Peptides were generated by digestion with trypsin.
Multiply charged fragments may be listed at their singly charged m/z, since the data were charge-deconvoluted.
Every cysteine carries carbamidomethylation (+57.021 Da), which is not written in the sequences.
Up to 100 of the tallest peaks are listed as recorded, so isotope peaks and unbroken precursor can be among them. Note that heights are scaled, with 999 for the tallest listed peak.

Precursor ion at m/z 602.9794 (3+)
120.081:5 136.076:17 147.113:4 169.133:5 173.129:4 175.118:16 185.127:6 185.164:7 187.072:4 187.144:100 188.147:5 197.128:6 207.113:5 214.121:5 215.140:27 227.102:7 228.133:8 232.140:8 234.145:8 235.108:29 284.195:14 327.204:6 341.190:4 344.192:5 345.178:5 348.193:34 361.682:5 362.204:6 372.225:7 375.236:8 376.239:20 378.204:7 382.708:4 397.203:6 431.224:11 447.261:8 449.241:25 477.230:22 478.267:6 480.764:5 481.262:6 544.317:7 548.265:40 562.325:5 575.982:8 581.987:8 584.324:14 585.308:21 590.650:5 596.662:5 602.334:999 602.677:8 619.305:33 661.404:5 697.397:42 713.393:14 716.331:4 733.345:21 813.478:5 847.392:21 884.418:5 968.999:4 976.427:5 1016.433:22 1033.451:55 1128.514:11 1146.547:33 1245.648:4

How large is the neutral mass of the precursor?
1805.916 Da, the result of (m/z minus 1.00728) times 3.

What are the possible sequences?
TIYALVLGENNAADQSK, probability 99%

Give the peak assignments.
m/z 136.076: imm(Y)
m/z 147.113: y1
m/z 185.127: internal AL
m/z 187.072: internal GE
m/z 187.144: a2
m/z 188.147: a2 isotope
m/z 197.128: b2-18
m/z 207.113: internal YA-28
m/z 215.140: b2
m/z 234.145: y2
m/z 235.108: internal YA
m/z 284.195: internal ALV
m/z 344.192: y3-18
m/z 345.178: y3-17
m/z 348.193: internal IYA
m/z 362.204: y3
m/z 378.204: b3
m/z 431.224: b4-18
m/z 447.261: internal YALV
m/z 449.241: b4
m/z 477.230: y4
m/z 544.317: b5-18
m/z 548.265: y5
m/z 562.325: b5
m/z 619.305: y6
m/z 661.404: b6
m/z 716.331: y7-17
m/z 733.345: y7
m/z 813.478: b8-18
m/z 847.392: y8
m/z 976.427: y9
m/z 1016.433: y10-17
m/z 1033.451: y10
m/z 1128.514: y11-18
m/z 1146.547: y11

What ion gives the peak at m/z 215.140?
The peak at m/z 215.140 is assigned to b2, which represents the first 2 residues (TI), charge 1+.